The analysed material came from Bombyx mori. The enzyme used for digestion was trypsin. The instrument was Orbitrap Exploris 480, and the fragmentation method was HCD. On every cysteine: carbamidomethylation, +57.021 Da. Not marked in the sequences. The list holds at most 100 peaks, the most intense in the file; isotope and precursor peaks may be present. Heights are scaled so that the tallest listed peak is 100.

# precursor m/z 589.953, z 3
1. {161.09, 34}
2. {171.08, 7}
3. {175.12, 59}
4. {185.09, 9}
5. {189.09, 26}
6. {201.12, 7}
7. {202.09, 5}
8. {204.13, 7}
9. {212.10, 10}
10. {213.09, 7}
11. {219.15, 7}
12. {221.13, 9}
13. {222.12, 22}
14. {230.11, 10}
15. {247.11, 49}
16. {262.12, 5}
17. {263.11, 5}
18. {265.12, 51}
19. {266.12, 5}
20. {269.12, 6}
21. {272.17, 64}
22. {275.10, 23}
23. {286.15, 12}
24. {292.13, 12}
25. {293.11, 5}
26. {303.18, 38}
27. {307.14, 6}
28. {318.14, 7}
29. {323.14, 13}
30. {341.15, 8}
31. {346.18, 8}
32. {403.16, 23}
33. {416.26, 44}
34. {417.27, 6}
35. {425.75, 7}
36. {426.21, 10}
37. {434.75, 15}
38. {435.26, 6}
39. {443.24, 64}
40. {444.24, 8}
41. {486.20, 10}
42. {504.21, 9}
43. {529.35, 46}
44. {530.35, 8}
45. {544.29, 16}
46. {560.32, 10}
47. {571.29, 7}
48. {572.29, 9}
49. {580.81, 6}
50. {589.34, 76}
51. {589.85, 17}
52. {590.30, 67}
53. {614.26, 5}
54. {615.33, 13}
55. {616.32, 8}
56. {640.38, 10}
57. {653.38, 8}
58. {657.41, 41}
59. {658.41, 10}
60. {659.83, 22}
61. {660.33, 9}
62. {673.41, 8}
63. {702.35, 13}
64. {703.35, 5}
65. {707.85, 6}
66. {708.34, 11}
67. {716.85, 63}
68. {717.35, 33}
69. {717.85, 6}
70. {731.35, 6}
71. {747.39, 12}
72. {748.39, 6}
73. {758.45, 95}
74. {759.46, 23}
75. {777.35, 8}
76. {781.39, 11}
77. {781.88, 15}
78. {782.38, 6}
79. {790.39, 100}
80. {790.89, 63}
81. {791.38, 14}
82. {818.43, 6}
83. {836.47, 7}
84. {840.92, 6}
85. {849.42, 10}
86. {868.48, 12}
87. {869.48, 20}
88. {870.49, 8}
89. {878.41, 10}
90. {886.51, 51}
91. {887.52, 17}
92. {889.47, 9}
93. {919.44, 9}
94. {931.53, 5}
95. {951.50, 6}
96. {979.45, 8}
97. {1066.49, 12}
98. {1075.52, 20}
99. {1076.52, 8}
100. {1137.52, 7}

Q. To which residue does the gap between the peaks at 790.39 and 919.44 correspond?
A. The spacing of 129.05 matches glutamate (E), whose residue mass is 129.04.

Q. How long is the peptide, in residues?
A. It has 16 residues.

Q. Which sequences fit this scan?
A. STFNSRPEFSATPGNR 99%

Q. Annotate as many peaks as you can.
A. 161.09: a(2); 171.08: b(2)-H2O; 175.12: y(1); 189.09: b(2); 222.12: y(4)++; 269.12: internal PGN; 318.14: b(3)-H2O; 346.18: y(3); 426.21: y(4)-NH3; 443.24: y(4); 444.24: y(4) isotope; 544.29: y(5); 615.33: y(6); 616.32: y(11)++; 659.83: y(12)++; 660.33: y(12)++ isotope; 702.35: y(7); 703.35: y(7) isotope; 707.85: y(13)-H2O++; 708.34: y(13)-NH3++; 716.85: y(13)++; 717.35: y(13)++ isotope; 731.35: b(14)-H2O++; 781.39: y(14)-H2O++; 781.88: y(14)-NH3++; 782.38: y(14)-NH3++ isotope; 790.39: b(7); 791.38: b(7) isotope; 840.92: y(15)++; 849.42: y(8); 919.44: b(8); 1066.49: b(9); 1075.52: y(10); 1076.52: y(10) isotope
Further peaks fit a co-eluting peptide: EYQTQLIQR/2 at m/z 589.81, with 303.18: y(2); 416.26: y(3); 529.35: y(4); 657.41: y(5); 758.45: y(6); 886.51: y(7)